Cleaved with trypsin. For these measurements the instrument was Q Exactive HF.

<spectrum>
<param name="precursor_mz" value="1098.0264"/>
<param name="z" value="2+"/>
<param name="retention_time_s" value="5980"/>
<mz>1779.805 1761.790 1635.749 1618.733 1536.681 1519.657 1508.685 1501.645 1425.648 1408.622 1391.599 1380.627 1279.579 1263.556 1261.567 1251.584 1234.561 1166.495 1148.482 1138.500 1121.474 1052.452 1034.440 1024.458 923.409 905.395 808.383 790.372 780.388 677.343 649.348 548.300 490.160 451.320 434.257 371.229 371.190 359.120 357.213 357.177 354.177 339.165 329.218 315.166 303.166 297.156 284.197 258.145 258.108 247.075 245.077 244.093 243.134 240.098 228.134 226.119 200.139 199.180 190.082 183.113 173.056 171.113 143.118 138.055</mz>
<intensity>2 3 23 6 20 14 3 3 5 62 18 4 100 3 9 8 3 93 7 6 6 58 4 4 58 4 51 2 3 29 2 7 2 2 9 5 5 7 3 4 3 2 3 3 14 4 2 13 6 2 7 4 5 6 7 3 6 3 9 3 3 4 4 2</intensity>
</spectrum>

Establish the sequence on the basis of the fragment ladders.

The uncharged mass of the precursor at m/z 1098.0264 (2+) is 2194.038 Da.

Reading the y ions from the C-terminus, with water plus a proton (19.018) as the start:
y2 190.082: +171.064 = tentatively G + N, order unknown
y3 303.166: +113.084 = L/I
y? 1761.790: +1458.624 = a stretch of undetermined residues
The whole peptide (MH+) lies 433.26 above the last y ion, matching E with the terminal +304.21

b series from the N-terminal end, starting value H+ (1.007):
b1 434.257: +433.250 = E with the terminal +304.21
b2 548.300: +114.043 = N
b3 677.343: +129.043 = E
b4 808.383: +131.040 = M
b5 923.409: +115.026 = D
b6 1052.452: +129.043 = E
b7 1166.495: +114.043 = N
b8 1279.579: +113.084 = L/I
b9 1408.622: +129.043 = E
b10 1536.681: +128.059 = Q
b11 1635.749: +99.068 = V
b13 1779.805: +144.056 = tentatively G + S, order unknown

From b 1779.805, y 303.166 and the neutral mass: 113.08 = L/I

So far the sequence reads [TMTpro]-ENEMDENLEQV[144.056]LL[171.064], with masses in place of the unread parts. Each L may be isoleucine.

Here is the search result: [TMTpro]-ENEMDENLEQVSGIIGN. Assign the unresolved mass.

144.056 = SG (calculated 144.053)
171.064 = GN (calculated 171.064)
The peptide's calculated mass is 2194.038 Da.

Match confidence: 99%
Matched peaks: internal-GI-CO 143.118 | internal-GI 171.113 | y2-NH3 173.056 | y2 190.082 | internal-NL-CO 200.139 | internal-NL 228.134 | internal-EQ-H2O 240.098 | internal-LE 243.134 | internal-NE 244.093 | internal-DE 245.077 | internal-MD 247.075 | internal-EQ 258.108 | internal-SGI 258.145 | internal-GII 284.197 | internal-QVS-H2O 297.156 | y3 303.166 | internal-QVS 315.166 | internal-ENL-H2O 339.165 | internal-ENL 357.177 | internal-VSGI 357.213 | internal-DEN 359.120 | internal-LEQ 371.190 | internal-SGII 371.229 | b1 434.257 | internal-NEMD 490.160 | b2 548.300 | a3 649.348 | b3 677.343 | a4 780.388 | b4-H2O 790.372 | b4 808.383 | b5-H2O 905.395 | b5 923.409 | a6 1024.458 | b6-H2O 1034.440 | b6 1052.452 | a7 1138.500 | b7-H2O 1148.482 | b7 1166.495 | a8 1251.584 | b8-H2O 1261.567 | b8 1279.579 | a9 1380.627 | b9-NH3 1391.599 | b9 1408.622 | a10 1508.685 | b10-NH3 1519.657 | b10 1536.681 | b11-NH3 1618.733 | b11 1635.749 | y16 1761.790 | b13 1779.805